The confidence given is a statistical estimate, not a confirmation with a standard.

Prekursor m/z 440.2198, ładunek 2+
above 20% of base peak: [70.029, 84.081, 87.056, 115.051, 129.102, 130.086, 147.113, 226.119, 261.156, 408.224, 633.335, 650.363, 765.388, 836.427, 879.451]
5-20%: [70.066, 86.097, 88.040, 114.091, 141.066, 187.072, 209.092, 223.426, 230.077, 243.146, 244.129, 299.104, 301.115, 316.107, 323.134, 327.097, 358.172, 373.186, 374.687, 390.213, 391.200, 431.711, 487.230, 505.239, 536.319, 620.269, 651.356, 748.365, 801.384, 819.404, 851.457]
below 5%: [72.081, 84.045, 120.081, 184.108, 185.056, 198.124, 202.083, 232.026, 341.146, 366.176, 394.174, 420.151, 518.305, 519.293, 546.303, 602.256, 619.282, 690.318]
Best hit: [Carbamyl]-ADNKFNK, 0.90
Mods: carbamylation on the N-terminus
Calculated monoisotopic mass: 878.4246 Da
Matched intensity: 71%
Bond coverage: 6 of 6
From protein: Immunoglobulin G-binding protein A (spa, P38507)
Species: Staphylococcus aureus
Measured neutral mass: 878.425 Da
Peak assignments: 129.102 y1-H2O; 765.388 y6; 650.363 y5; 87.056 a1; 115.051 b1; 408.224 y3; 84.081 imm(K-NH3); 147.113 y1; 130.086 y1-NH3; 261.156 y2; 633.335 y5-NH3; 536.319 y4; 505.239 internal DNKF; 230.077 b2; 390.213 y3-H2O; 748.365 y6-NH3; 243.146 y2-H2O; 358.172 internal DNK; 327.097 b3-NH3; 88.040 imm(D); 374.687 y6-NH3++; 244.129 y2-NH3; 391.200 y3-NH3; 602.256 b5-NH3; 519.293 y4-NH3; 202.083 a2; 120.081 imm(F); 619.282 b5; 518.305 y4-H2O

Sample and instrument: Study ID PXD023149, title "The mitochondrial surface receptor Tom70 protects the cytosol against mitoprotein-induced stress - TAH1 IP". The specimen is from Saccharomyces cerevisiae. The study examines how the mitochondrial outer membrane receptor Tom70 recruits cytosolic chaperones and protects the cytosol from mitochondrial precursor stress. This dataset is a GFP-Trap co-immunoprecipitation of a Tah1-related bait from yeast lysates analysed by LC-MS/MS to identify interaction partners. Conditions of this sample: material: cell lysate; extract: GFP-Trap immunoprecipitate. Protein cleavage by trypsin. Spectrometer: Q Exactive HF. Fragment peaks have been charge-reduced to 1+ wherever their charge could be determined.